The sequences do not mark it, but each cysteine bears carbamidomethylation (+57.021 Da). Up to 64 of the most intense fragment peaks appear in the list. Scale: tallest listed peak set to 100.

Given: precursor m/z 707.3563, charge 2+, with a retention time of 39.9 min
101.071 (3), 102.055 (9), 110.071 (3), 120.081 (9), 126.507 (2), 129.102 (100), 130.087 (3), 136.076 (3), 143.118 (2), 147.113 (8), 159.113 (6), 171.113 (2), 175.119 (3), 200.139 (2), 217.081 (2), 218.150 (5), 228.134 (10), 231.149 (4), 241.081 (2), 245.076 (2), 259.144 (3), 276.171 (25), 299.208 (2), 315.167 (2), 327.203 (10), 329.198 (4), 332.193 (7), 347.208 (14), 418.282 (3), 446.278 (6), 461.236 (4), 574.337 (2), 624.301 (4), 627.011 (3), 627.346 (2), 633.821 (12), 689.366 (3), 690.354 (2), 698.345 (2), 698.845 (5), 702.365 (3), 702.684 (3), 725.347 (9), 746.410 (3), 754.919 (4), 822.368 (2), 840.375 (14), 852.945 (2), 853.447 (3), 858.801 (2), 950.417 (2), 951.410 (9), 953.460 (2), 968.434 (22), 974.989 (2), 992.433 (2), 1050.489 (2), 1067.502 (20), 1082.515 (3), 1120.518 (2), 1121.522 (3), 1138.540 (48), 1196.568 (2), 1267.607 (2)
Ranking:
1. FKAVQDTYENAK (0.99)
Modified residues: none | Molecular formula: C63H96N16O21 | Mass error: +3.1 ppm | Explained intensity: 85% | Specificity: one end was not made by the enzyme | Stretches of unproven order: none
Peak labels: 147.113 (y1+), 218.150 (y2+), 332.193 (y3+), 461.236 (y4+), 624.301 (y5+), 725.347 (y6+), 840.375 (y7+), 968.434 (y8+), 1067.502 (y9+), 1138.540 (y10+), 633.821 (y11++), 276.171 (b2+), 347.208 (b3+), 446.278 (b4+), 574.337 (b5+), 689.366 (b6+), 1082.515 (b9+), 1196.568 (b10+), 1267.607 (b11+), 129.102 (y1-H2O+), 130.087 (y1-NH3+), 200.139 (y2-H2O+), 315.167 (y3-NH3+), 822.368 (y7-H2O+), 950.417 (y8-H2O+), 951.410 (y8-NH3+), 1121.522 (y10-NH3+), 259.144 (b2-NH3+), 329.198 (b3-H2O+), 418.282 (a4+), 698.345 (precursor-H2O++), 698.845 (precursor-NH3++), 143.118 (int. AV-CO), 171.113 (int. AV), 217.081 (int. DT), 228.134 (int. VQ), 299.208 (int. KAV), 101.071 (imm Q), 102.055 (imm E), 120.081 (imm F), 136.076 (imm Y)

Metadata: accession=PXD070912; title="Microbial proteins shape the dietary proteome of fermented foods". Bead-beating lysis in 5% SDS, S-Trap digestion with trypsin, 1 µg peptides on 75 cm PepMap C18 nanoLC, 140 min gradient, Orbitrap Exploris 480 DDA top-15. Digestion of the proteins employed trypsin. Fragmentation was carried out by HCD, with Orbitrap Exploris 480 as the instrument.